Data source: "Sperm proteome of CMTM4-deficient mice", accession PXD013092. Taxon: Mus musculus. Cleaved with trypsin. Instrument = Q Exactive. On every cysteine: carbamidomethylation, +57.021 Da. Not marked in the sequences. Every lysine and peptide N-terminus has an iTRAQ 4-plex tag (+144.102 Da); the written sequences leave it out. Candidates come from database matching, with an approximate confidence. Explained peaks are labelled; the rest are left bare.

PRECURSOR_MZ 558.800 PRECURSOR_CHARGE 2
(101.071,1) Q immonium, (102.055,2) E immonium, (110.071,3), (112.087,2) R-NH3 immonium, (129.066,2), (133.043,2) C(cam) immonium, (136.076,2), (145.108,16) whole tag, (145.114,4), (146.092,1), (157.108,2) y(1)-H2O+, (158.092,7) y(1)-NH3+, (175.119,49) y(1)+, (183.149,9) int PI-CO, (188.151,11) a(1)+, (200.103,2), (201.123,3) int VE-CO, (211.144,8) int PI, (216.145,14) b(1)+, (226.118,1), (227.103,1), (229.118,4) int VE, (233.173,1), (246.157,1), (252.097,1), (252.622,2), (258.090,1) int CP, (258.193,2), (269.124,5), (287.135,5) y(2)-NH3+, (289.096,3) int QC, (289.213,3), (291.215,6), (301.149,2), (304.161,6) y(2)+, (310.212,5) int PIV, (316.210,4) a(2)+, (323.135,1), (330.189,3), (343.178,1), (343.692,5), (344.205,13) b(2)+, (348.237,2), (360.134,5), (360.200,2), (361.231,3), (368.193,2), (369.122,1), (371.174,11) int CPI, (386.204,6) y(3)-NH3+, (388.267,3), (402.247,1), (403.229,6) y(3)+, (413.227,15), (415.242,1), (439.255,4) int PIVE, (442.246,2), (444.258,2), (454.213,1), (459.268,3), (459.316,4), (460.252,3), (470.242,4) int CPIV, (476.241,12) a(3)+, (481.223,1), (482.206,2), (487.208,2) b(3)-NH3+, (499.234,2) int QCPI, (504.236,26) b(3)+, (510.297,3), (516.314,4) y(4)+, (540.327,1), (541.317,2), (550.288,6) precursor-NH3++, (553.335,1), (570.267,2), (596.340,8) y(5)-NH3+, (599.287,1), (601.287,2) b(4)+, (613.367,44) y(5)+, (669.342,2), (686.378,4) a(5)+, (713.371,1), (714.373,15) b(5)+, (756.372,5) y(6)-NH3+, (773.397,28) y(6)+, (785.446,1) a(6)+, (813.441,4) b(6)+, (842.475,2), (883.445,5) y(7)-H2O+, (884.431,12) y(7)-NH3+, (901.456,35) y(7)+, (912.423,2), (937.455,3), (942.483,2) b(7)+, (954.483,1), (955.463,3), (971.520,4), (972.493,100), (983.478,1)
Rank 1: AQCPIVER, almost certain, 99%
Molecular formula: C44[13C]3H81N14[15N]O14S
Monoisotopic mass: 1115.5879 Da
Matched intensity: 64%
From protein: Small ribosomal subunit protein uS7 (Rps5, P97461)
Protein positions: 64-71
Order not shown by the fragments: none